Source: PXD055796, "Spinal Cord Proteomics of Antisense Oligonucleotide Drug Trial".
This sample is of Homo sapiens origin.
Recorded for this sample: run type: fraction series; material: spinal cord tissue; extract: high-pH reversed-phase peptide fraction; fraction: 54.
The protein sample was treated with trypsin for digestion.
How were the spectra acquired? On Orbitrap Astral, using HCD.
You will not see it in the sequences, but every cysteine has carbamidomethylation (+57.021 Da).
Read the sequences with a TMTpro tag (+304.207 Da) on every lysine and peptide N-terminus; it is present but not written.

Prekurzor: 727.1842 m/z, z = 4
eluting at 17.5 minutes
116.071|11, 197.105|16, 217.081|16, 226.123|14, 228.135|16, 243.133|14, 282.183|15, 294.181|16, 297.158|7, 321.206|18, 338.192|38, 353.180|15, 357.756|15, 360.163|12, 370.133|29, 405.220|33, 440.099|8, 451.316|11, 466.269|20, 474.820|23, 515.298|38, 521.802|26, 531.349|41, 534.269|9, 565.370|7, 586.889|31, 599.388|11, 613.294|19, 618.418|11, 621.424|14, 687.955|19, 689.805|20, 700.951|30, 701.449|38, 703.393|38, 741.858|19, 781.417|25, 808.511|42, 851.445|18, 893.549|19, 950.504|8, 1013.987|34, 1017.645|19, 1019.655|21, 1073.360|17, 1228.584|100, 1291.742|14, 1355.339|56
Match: KPNLILNVDGLIGVAFVDMLR
Match confidence: good
Other contenders: none in contention
Theoretical neutral mass: 2904.7120 Da
Mass error: -1.5 ppm
Share of listed intensity explained: 20%
Protein: ATP-citrate synthase (ACLY, P53396)
Protein positions: 1018-1038
Taxon: Homo sapiens
Assignments: 531.349 [b4++], 534.269 [y4], 701.449 [b7++], 703.393 [y13++], 808.511 [b9++], 851.445 [y7], 893.549 [b11++], 950.504 [y8]